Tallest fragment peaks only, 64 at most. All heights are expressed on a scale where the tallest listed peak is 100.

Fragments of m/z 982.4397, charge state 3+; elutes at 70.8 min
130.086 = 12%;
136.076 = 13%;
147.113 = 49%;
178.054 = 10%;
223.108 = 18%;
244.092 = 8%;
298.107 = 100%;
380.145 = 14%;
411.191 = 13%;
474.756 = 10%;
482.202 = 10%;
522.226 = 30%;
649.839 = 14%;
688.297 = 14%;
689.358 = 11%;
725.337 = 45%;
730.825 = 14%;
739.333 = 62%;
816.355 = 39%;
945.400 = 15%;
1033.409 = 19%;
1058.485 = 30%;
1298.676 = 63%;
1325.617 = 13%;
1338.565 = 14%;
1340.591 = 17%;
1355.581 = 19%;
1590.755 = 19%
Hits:
- ENYLSEHC[+57.0215]PPLHIPGSMSEVQELC[+47.9847]K (prob. 0.40)
Peak labels: 298.107 -> y2, 739.333 -> b12^2, 147.113 -> y1, 522.226 -> y4-H2O, 1355.581 -> y12, 1033.409 -> b8, 1590.755 -> b13, 1340.591 -> b11, 730.825 -> b12-NH3^2, 1338.565 -> y12-NH3, 136.076 -> Imm-Y, 411.191 -> y3, 130.086 -> y1-NH3, 244.092 -> b2

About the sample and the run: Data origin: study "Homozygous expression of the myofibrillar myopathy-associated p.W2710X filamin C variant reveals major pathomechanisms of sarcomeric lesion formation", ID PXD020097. Sample source (organism): Mus musculus. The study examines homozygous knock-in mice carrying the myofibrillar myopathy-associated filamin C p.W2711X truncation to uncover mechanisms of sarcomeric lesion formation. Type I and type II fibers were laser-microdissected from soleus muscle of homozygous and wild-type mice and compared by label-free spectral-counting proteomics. The sample: material: soleus muscle fiber sarcoplasm, laser-microdissected; extract: tryptic digest. The peptides result from digestion with trypsin. MS used: Q Exactive.